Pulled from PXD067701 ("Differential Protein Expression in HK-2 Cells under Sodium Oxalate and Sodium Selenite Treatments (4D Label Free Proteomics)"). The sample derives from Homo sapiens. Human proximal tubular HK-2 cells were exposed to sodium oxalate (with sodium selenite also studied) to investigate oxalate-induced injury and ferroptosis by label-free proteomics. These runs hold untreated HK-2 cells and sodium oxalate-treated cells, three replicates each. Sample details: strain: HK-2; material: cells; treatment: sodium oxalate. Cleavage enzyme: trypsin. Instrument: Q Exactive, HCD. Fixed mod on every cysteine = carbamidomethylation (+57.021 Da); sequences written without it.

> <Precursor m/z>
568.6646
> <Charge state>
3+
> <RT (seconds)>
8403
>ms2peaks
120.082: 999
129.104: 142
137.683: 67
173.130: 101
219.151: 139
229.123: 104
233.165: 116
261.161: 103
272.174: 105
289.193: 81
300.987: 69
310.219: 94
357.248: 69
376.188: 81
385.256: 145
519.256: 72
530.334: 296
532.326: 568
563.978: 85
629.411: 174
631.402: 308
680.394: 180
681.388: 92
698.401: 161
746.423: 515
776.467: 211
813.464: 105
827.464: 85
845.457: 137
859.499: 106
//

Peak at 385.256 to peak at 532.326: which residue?
Gap 147.070: phenylalanine (F), residue mass 147.068.

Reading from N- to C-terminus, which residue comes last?
Arginine, symbol R.

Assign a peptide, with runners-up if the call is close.
EMKPVIFLDVFLPR
Reliability: 0.99

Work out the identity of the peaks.
272.174 -> y2, 385.256 -> y3, 532.326 -> y4, 631.402 -> y5, 746.423 -> y6, 859.499 -> y7, 698.401 -> b6, 845.457 -> b7, 827.464 -> b7-H2O, 233.165 -> IF-CO internal, 261.161 -> IF internal, 376.188 -> FLD internal, 120.082 -> imm F

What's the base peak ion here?
Peak at m/z 120.082, assigned imm F: the immonium ion of phenylalanine.

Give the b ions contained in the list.
b6 and b7.

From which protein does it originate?
DNA-dependent protein kinase catalytic subunit (PRKDC, P78527), residues 900 to 913.

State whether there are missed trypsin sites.
No site was missed.